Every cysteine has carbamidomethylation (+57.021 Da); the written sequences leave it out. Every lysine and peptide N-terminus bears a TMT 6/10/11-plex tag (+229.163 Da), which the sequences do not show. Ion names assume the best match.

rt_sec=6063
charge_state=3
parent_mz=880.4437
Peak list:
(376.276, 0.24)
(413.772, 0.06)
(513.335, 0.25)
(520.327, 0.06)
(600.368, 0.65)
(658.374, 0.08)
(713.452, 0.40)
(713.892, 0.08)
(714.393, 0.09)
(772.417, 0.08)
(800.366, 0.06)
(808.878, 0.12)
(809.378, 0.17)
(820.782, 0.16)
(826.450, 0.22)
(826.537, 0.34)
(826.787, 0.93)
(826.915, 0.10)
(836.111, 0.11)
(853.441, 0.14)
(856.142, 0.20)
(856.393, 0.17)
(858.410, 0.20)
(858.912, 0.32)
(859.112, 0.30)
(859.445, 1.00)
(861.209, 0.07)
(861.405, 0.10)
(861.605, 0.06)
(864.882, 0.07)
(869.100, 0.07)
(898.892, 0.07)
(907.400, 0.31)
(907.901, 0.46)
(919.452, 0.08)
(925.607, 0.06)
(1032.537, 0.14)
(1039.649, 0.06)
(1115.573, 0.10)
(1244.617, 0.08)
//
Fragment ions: 376.276 [y1 +K] | 513.335 [y2 +H] | 600.368 [y3 +S] | 713.452 [y4 +I] | 826.537 [y5 +L] | 413.772 [y5^2] | 925.607 [y6 +V] | 1039.649 [y7 +N] | 520.327 [y7^2] | 713.892 [y10^2 +EEE] | 658.374 [b4] | 772.417 [b5 +N] | 919.452 [b6 +M[Oxidation]] | 1032.537 [b7 +L] | 1115.573 [b8-H3PO4] | 1244.617 [b9-H3PO4] | 859.112 [precursor-CH4SO^3] | 714.393 [y10^2 13C]
Suggested sequence: SNLNNM[Oxidation]LT[Phospho]EEENVLISHK
ID confidence: 0.99
Monoisotopic mass: 2638.3079 Da
Explained intensity: 38%
Backbone bonds with an ion: 12 of 17
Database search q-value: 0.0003
Protein's organism: Plasmodium falciparum
Neutral mass: 2638.309 Da
Order taken from the database: S1-N4

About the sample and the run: Source species: Plasmodium falciparum 3D7. Experimental condition: strain: 3D7 DiCre PP7-HA:loxP; material: schizonts (saponin-lysed parasite pellet); medium: RPMI 1640 with Albumax II in human erythrocytes; extract: SMOAC phosphopeptide enrichment, basic reversed-phase fractionation; tmt channels: vehicle (DMSO) vs rapamycin-induced PP7 disruption, 5 each; fraction: fraction 4. For digestion, trypsin was used. Acquisition: CID on Orbitrap Eclipse.